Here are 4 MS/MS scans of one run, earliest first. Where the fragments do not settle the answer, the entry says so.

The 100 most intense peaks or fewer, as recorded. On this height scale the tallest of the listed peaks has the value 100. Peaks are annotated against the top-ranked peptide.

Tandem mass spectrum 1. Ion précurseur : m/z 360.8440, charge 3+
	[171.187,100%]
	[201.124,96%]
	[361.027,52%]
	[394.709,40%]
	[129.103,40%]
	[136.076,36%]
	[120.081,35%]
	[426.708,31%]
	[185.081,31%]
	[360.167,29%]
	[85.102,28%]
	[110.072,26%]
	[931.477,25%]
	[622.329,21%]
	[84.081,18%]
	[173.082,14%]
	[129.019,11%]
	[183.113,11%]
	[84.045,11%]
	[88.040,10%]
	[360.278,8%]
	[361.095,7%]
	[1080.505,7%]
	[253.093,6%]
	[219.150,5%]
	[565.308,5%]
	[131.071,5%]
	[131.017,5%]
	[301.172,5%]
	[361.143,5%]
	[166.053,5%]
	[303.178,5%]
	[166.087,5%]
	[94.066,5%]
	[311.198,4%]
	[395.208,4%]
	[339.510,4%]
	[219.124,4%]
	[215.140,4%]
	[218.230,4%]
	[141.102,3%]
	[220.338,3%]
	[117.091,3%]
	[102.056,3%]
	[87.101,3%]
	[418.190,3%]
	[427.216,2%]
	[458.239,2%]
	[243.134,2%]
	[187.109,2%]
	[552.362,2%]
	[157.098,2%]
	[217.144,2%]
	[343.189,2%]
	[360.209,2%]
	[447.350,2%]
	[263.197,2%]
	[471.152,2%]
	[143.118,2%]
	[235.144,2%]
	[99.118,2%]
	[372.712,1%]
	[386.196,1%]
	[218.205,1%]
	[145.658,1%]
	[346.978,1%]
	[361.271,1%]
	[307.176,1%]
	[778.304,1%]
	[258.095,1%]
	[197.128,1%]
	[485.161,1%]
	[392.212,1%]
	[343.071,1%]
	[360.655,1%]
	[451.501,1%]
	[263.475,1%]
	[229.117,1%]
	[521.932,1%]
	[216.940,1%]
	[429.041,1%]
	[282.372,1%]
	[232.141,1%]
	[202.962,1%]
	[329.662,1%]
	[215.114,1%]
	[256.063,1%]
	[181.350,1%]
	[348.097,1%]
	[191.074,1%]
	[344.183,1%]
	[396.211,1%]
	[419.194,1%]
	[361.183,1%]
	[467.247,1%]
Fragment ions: none
Best hit: unassigned

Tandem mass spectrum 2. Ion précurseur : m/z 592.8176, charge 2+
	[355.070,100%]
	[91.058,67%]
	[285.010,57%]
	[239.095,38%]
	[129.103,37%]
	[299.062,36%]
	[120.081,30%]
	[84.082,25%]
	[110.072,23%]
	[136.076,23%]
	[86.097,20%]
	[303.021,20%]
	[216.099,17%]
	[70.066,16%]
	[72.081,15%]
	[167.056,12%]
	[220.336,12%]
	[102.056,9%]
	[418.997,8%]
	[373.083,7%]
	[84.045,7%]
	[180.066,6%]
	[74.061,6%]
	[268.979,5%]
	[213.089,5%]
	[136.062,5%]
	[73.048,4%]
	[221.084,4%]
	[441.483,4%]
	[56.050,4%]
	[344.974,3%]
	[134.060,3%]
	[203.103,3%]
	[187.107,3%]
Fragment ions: none
Best hit: unidentified

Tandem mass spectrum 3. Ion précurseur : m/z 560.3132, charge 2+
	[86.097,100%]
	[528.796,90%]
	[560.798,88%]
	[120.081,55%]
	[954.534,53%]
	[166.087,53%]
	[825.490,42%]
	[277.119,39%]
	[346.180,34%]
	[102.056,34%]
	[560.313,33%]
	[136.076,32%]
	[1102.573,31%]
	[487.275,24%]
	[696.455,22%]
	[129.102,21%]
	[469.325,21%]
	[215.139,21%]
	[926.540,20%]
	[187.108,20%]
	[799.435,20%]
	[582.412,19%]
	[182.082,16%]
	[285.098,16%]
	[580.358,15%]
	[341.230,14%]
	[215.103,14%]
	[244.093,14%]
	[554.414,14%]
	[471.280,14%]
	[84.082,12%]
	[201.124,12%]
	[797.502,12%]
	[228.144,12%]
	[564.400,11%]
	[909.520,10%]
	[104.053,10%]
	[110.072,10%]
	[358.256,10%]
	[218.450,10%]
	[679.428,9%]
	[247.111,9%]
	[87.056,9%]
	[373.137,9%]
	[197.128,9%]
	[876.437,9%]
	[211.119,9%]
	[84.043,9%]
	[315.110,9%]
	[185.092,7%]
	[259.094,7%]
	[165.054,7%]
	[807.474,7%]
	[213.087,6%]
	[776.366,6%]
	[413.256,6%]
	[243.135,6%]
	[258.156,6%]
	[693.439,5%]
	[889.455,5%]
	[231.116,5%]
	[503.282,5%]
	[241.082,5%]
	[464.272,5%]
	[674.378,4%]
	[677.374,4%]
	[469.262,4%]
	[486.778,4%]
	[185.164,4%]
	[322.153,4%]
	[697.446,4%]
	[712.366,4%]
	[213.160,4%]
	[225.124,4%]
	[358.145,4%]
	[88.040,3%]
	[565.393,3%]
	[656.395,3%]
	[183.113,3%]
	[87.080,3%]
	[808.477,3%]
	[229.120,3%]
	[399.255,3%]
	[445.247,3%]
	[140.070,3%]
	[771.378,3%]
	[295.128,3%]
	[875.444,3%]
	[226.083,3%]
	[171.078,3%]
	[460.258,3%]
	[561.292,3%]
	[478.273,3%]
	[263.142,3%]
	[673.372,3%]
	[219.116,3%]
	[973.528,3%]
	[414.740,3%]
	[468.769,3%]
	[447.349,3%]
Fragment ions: 166.087: y1 +F, 295.128: y2 +E, 228.144: b2 +AR, 341.230: b3 +I, 469.325: b4 +K, 582.412: b5 +I, 696.455: b6 +N, 825.490: b7 +E, 413.256: b7^2, 954.534: b8 +E, 277.119: y2-H2O, 875.444: y7-NH3, 211.119: b2-NH3, 564.400: b5-H2O, 565.393: b5-NH3, 679.428: b6-NH3, 807.474: b7-H2O, 468.769: b8-H2O^2, 469.262: b8-NH3^2, 554.414: a5, 797.502: a7, 926.540: a8, 560.313: prec^2, 373.137: internal NEE, 84.043: Imm-E-H2O, 84.082: Imm-K-NH3, 86.097: Imm-L/I, 87.056: Imm-N, 102.056: Imm-E, 120.081: Imm-F, 808.477: b7-H2O isotope
Best hit: ARIKINEEF [98%]

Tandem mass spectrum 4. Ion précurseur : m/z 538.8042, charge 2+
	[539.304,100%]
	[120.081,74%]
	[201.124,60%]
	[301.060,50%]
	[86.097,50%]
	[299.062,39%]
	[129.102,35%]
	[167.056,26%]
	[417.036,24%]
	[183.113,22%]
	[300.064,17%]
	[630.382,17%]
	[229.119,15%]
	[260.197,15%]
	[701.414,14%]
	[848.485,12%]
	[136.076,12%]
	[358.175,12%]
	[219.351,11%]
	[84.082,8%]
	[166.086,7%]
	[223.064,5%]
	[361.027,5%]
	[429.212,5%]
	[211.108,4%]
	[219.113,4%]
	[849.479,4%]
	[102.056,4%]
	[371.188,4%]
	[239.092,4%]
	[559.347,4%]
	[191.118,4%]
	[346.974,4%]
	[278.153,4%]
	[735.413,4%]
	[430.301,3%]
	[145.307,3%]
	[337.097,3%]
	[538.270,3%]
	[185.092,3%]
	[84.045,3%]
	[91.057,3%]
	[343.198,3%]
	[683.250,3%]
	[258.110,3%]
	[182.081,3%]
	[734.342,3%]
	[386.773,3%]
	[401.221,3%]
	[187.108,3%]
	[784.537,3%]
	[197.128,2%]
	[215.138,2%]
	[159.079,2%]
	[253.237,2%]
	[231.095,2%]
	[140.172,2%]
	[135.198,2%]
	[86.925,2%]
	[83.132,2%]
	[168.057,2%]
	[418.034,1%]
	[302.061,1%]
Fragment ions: 260.197: y2 +KL, 430.301: y4 +GL, 559.347: y5 +E, 630.382: y6 +A, 701.414: y7 +A, 848.485: y8 +F, 229.119: b2 +EV, 211.108: b2-H2O, 358.175: b3-H2O, 429.212: b4-H2O, 102.056: a1, 201.124: a2, 191.118: internal FA-CO, 219.113: internal FA, 258.110: internal AEG, 84.045: Imm-E-H2O, 84.082: Imm-K-NH3, 86.097: Imm-L/I, 120.081: Imm-F
Best hit: EVFAAEGLKL [99%]

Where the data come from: Derived from Homo sapiens. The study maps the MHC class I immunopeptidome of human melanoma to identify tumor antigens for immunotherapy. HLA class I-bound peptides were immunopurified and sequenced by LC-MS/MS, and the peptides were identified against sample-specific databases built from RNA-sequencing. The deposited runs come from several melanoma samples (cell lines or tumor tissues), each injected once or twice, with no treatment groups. Sample details: extract: MHC class I immunoprecipitated peptides. The workflow contained no protease digestion step. The instrument in this experiment was orbitrap.